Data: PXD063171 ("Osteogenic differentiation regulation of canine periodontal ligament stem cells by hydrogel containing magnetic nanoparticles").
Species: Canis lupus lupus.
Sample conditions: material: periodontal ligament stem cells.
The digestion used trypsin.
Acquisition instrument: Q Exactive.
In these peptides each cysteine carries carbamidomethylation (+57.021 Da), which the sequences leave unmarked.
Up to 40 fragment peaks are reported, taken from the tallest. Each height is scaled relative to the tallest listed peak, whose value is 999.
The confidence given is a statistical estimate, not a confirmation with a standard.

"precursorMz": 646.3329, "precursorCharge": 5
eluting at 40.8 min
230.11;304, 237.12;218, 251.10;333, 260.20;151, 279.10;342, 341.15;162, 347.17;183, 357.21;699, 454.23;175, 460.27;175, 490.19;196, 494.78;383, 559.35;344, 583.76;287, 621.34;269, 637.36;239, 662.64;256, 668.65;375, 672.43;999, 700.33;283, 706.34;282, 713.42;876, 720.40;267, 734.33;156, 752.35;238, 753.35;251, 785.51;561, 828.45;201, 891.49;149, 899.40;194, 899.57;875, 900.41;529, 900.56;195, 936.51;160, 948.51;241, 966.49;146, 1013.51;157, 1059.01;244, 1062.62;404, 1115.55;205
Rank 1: TAVIDHHNYDVSDLGQHTLIVADPENLLK
Certainty: fairly confident, 90%
Alternative assignments: none
Molecular formula: C142H223N39O47; Calculated mass: 3226.6259 Da; Observed mass: 3226.628 Da; Stretches of unproven order: T1-D10, V11-D13, L14-T18, V21-A22, P24-L27, L28-K29
Fragment matches:
y2 260.20
int PEN 341.15
y6++ 357.21
int PENL 454.23
b10++ 583.76
b18+++ 668.65
b19+++ 706.34
y6 713.42
b13++ 734.33
y7 828.45
b19++ 1059.01
b20++ 1115.55
Probably co-isolated: GATYNIIVEALK, 2+, precursor 646.37. Ions: b3 230.11, y4 460.27, y5 559.35, y6 672.43, y7 785.51, y9 1062.62